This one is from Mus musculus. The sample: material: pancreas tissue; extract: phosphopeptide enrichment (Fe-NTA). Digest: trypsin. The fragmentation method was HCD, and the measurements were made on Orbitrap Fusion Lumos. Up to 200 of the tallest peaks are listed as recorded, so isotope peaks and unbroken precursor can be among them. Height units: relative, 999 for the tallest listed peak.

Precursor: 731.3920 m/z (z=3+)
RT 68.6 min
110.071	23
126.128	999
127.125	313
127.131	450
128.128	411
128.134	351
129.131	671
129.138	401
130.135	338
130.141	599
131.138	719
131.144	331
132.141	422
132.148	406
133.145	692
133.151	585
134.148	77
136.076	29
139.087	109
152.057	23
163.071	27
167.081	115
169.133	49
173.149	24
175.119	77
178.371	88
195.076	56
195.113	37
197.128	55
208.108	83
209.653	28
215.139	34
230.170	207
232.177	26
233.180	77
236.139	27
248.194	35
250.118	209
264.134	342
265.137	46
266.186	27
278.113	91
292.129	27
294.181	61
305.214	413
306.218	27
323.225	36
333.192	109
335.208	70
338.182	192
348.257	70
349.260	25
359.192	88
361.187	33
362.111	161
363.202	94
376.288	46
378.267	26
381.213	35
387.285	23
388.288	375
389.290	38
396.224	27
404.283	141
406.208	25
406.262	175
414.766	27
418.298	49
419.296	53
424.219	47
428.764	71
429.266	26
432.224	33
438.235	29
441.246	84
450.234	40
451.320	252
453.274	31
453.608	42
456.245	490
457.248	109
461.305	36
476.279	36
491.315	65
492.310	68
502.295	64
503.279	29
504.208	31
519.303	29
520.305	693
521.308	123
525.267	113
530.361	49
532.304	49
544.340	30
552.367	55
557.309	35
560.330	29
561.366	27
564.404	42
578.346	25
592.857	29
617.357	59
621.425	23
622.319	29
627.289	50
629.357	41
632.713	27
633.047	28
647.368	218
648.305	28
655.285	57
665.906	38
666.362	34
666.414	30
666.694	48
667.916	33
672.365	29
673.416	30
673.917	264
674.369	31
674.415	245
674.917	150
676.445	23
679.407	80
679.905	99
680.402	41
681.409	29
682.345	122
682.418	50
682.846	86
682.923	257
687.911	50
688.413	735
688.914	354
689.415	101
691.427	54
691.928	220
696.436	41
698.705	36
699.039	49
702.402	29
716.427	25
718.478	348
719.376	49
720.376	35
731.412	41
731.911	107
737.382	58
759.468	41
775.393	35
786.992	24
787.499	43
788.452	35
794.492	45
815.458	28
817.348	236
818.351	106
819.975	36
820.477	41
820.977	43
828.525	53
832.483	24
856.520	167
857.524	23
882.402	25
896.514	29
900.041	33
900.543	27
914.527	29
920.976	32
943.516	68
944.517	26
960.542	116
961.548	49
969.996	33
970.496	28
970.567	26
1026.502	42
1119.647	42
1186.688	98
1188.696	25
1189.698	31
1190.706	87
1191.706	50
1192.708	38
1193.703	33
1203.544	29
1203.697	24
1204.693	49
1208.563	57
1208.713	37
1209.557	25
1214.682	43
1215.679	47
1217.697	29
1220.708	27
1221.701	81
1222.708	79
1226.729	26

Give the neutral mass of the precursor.
A neutral mass of 2191.154 Da follows from (m/z − 1.00728) × 3.

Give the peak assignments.
mz,ion
126.128,reporter
688.413,b7++
131.138,reporter
520.305,b2
133.145,reporter
129.131,reporter
130.141,reporter
133.151,reporter
456.245,y5
127.131,reporter
132.141,reporter
305.214,tag ion
128.128,reporter
132.148,reporter
129.138,reporter
688.914,b7++ iso1
128.134,reporter
130.135,reporter
131.144,reporter
127.125,reporter
817.348,y8
406.262,b1
856.520,PPTQK[TMTpro] internal
362.111,PPS[Phospho] internal
521.308,b2 iso1
525.267,y6-H3PO4
457.248,y5 iso1
818.351,y8 iso1
689.415,b7++ iso2
679.905,b7-NH3++
359.192,y4
679.407,b7-H2O++
134.148,reporter
492.310,a2
943.516,b6
502.295,b2-H2O
294.181,PPV internal
617.357,b3
655.285,PPS[Phospho]PPV internal
719.376,y8-H3PO4
424.219,PPTQ internal
820.977,b10-H3PO4++ iso2
680.402,b7-NH3++ iso1
820.477,b10-H3PO4++ iso1
759.468,PTQK[TMTpro] internal
819.975,b10-H3PO4++
720.376,y8-H3PO4 iso1
381.213,PPVS internal
622.319,y7-H3PO4
438.235,y5-H2O
503.279,b2-NH3
815.458,b5
306.218,tag ion iso1
163.071,y2
944.517,b6 iso1
378.267,a1
857.524,PPTQK[TMTpro] internal iso1

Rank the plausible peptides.
[TMTpro]-TNPPTQK[TMTpro]PPS[Phospho]PPVSG (prob. 98%)